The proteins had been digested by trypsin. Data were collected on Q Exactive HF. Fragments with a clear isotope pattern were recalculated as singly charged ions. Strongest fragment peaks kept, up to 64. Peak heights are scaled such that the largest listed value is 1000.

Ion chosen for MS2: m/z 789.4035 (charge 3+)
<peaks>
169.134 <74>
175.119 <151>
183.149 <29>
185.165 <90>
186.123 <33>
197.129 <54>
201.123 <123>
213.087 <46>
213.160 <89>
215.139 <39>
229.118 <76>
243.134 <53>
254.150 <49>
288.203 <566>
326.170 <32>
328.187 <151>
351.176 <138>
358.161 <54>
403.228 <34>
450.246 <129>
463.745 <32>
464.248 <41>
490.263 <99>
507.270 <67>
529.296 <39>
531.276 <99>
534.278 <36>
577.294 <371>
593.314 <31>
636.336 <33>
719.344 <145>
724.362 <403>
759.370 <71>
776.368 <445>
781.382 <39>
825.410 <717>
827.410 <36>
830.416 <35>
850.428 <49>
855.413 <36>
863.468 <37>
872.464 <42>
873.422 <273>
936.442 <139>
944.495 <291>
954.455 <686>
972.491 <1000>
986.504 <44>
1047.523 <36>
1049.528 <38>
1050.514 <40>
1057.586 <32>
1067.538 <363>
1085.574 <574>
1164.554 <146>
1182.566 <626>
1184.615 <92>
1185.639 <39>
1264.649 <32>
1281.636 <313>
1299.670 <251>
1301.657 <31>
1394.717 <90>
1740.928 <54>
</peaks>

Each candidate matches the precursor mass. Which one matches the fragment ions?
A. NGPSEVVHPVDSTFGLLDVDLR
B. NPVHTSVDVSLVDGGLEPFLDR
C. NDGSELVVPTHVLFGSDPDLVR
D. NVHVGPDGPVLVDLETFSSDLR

D, which is NVHVGPDGPVLVDLETFSSDLR.

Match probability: 0.99
Fragment matches: int PV-CO = 169.134; y(1) = 175.119; int VL-CO = 185.165; a(2) = 186.123; int PV = 197.129; int DL-CO = 201.123; int PD = 213.087; int VL = 213.160; int LE-CO = 215.139; int DL = 229.118; int LE = 243.134; int VGP = 254.150; y(2) = 288.203; int LVD = 328.187; b(3) = 351.176; int DLE = 358.161; y(3) = 403.228; b(4) = 450.246; y(4) = 490.263; b(5) = 507.270; y(9)++ = 534.278; y(5) = 577.294; b(7) = 719.344; y(6) = 724.362; b(8) = 776.368; y(7) = 825.410; b(9)-H2O = 855.413; b(9) = 873.422; y(8)-H2O = 936.442; a(10) = 944.495; y(8) = 954.455; b(10) = 972.491; y(9)-H2O = 1049.528; y(9)-NH3 = 1050.514; a(11) = 1057.586; y(9) = 1067.538; b(11) = 1085.574; y(10)-H2O = 1164.554; y(10) = 1182.566; y(11) = 1281.636; b(13) = 1299.670; y(12) = 1394.717